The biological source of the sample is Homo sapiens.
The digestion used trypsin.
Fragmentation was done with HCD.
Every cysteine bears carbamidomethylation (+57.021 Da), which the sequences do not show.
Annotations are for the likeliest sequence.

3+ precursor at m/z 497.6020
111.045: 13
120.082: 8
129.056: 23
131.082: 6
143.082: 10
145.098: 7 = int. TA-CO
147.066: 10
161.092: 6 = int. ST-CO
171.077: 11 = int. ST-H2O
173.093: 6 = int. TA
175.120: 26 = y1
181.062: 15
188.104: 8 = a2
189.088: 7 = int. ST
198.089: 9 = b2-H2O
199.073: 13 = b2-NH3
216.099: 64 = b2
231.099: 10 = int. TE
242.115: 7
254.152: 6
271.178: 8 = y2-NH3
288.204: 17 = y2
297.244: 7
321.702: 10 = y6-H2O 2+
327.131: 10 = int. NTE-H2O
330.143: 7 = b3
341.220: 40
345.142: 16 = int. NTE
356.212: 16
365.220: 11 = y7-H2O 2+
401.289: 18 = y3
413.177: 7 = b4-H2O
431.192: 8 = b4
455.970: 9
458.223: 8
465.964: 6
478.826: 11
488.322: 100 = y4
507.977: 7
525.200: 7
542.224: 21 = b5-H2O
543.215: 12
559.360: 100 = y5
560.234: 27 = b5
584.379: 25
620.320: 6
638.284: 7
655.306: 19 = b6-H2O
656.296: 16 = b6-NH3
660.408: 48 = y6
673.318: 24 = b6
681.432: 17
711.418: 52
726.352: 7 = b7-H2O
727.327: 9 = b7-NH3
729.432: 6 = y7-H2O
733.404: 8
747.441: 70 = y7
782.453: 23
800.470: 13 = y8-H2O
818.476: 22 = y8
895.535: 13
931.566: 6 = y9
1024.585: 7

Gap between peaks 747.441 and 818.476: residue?
The spacing comes out at 71.035. That corresponds to alanine (A), residue mass 71.037.

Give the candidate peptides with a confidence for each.
  SQNTELASTASLLR (prob. 0.99)

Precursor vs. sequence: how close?
The m/z calculates to 497.5985, so the error is +7.1 ppm.

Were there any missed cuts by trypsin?
No missed cleavages.

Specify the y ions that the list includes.
y1, y2, y3, y4, y5, y6, y7, y8 and y9.

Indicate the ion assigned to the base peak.
The peak at m/z 488.322 is the ion y4, which here means the last 4 residues (SLLR), charge 1+.